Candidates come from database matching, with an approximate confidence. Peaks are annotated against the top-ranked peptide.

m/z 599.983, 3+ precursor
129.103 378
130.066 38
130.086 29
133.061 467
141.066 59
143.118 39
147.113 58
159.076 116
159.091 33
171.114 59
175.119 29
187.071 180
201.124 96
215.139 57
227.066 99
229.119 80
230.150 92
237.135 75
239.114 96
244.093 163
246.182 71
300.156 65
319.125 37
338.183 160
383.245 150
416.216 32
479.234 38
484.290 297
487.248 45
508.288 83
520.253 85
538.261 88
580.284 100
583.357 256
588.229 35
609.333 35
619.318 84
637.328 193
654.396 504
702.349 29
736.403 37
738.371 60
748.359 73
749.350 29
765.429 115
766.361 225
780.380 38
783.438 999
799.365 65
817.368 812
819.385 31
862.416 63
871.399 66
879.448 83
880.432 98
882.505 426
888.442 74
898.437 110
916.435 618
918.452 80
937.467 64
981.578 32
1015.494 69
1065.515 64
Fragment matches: 129.103 = y1-H2O | 130.086 = y1-NH3 | 141.066 = GT-H2O internal | 143.118 = AV-CO internal | 147.113 = y1 | 159.076 = GT internal | 171.114 = AV internal | 187.071 = GE internal | 201.124 = VT internal | 229.119 = VE internal | 230.150 = b2 | 237.135 = HV internal | 239.114 = TH internal | 246.182 = y2 | 300.156 = VEA internal | 338.183 = VTH internal | 383.245 = y3 | 416.216 = b4 | 484.290 = y4 | 487.248 = b5 | 583.357 = y5 | 619.318 = y12-NH3^2+ | 654.396 = y6 | 702.349 = b8 | 765.429 = y7-H2O | 783.438 = y7 | 799.365 = b9-H2O | 817.368 = b9 | 882.505 = y8 | 888.442 = a10 | 898.437 = b10-H2O | 916.435 = b10 | 981.578 = y9 | 1015.494 = b11
Top hit: TKGEAGTGDVVEAVTHVK
Posterior probability: 0.99
Modified residues: none; Molecular formula: C76H128N22O28; Calculated mass: 1796.9268 Da; Share of listed intensity explained: 71%; Cleavages seen: 13 of 17; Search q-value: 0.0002; Measured neutral mass: 1796.927 Da

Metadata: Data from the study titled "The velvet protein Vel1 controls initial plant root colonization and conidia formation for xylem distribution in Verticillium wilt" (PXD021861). Sample from Verticillium dahliae JR2. Recorded for this sample: strain: JR2; material: mycelium; medium: potato dextrose medium; time: 72 h growth; extract: GFP-Trap affinity pull-down. Digestion protease: trypsin. The spectra were recorded on Q Exactive HF. Peaks come from MaxQuant's processed lists, in which most multiply charged fragments are given as 1+.